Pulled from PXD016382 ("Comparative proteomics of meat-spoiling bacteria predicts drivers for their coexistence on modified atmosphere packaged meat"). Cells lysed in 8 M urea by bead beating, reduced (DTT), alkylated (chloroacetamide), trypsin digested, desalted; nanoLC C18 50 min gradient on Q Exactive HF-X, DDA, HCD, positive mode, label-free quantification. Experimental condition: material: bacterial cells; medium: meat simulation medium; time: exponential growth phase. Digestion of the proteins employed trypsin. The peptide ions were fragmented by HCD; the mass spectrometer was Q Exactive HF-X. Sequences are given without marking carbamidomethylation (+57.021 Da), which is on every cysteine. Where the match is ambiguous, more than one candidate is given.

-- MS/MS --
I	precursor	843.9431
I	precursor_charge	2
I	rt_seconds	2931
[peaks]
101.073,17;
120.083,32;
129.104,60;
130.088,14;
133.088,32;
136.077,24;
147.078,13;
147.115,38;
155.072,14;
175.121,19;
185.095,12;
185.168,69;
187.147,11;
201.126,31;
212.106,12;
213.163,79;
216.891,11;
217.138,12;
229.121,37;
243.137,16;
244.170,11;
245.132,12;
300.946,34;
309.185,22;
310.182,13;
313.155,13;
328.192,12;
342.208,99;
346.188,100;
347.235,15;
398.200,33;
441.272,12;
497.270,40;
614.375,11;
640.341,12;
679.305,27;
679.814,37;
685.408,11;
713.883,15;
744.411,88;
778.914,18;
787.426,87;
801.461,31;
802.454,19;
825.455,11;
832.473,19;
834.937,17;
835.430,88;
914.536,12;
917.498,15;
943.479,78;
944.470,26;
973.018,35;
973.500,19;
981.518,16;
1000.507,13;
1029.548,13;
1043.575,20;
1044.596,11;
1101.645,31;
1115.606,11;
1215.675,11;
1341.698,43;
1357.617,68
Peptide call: RMLQEAVDGLIDNGR - 90%
Calculated mass: 1685.8519 Da
Precursor error: +11.7 ppm
Share of listed intensity explained: 31%
Protein match: DNA-directed RNA polymerase subunit beta' (rpoC, P77839)
Measured neutral mass: 1685.872 Da
Residues whose order the peaks leave open: R1-E5, A6-D8, L10-D12, N13-G14
Fragment annotation:
346.19: y3+
342.21: int LID
835.43: precursor-NH3++
744.41: y7+
943.48: b8+
1341.70: b12+
175.12: y1+
101.07: imm. Q
834.94: precursor-H2O++
1000.51: b9+
1029.55: y10+